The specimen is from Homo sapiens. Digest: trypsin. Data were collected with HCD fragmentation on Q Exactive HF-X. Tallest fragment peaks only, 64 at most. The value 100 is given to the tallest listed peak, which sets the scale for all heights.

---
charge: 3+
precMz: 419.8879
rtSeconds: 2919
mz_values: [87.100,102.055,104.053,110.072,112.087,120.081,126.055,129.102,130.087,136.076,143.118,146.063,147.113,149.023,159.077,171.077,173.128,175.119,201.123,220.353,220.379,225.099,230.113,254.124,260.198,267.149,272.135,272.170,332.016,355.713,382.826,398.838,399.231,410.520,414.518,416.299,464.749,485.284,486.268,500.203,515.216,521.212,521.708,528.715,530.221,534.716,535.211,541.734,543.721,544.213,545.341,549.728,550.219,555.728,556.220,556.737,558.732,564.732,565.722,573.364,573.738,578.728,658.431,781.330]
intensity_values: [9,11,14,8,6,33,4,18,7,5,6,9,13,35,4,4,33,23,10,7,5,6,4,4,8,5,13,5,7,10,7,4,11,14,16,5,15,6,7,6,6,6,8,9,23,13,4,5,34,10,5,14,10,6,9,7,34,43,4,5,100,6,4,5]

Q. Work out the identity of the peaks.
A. 102.055 -> a1+; 104.053 -> immonium M; 110.072 -> immonium H; 129.102 -> y1-H2O+; 130.087 -> y1-NH3+; 147.113 -> y1+; 260.198 -> y2+; 355.713 -> y6++; 399.231 -> y7++; 464.749 -> y8++; 530.221 -> b5-H2O+; 573.364 -> y5+

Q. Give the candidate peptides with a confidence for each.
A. {"ESLMSHAIELK": 0.99}

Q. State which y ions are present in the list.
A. y1, y2, y5, y6, y7 and y8.

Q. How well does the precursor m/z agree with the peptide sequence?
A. By calculation the m/z is 419.8884, which means an error of -1.3 ppm.

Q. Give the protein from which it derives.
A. Phospholipase A-2-activating protein (PLAA, Q9Y263), residues 681 to 691.